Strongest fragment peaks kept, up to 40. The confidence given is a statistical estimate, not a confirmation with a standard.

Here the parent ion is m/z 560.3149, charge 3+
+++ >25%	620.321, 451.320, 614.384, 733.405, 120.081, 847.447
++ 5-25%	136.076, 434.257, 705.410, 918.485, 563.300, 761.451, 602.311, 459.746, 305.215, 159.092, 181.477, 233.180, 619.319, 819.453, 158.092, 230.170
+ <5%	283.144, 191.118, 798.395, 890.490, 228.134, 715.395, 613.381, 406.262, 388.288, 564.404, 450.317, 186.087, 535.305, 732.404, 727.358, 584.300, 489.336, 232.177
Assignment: [TMTpro]-EEGLNAFYK[TMTpro] - 0.99
Formula: C65[13C]14H121N13[15N]4O22
Calculated mass: 1677.9223 Da
Backbone bonds with an ion: 8 of 8
From protein: Solute carrier family 25 member 3 (Slc25a3, Q8VEM8)
Matched peaks: 451.320 is y1; 614.384 is y2; 761.451 is y3; 434.257 is b1; 563.300 is b2; 620.321 is b3; 733.405 is b4; 847.447 is b5; 918.485 is b6; 602.311 is b3-H2O; 715.395 is b4-H2O; 406.262 is a1; 535.305 is a2; 705.410 is a4; 819.453 is a5; 890.490 is a6; 158.092 is int NA-CO; 186.087 is int NA; 228.134 is int LN; 120.081 is imm F; 136.076 is imm Y; 305.215 is whole tag

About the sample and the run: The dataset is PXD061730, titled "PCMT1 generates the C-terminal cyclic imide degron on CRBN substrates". Species listed for the study: Homo sapiens and Mus musculus. Digestion of the proteins employed trypsin. Fragmentation: HCD; instrument: Orbitrap Eclipse.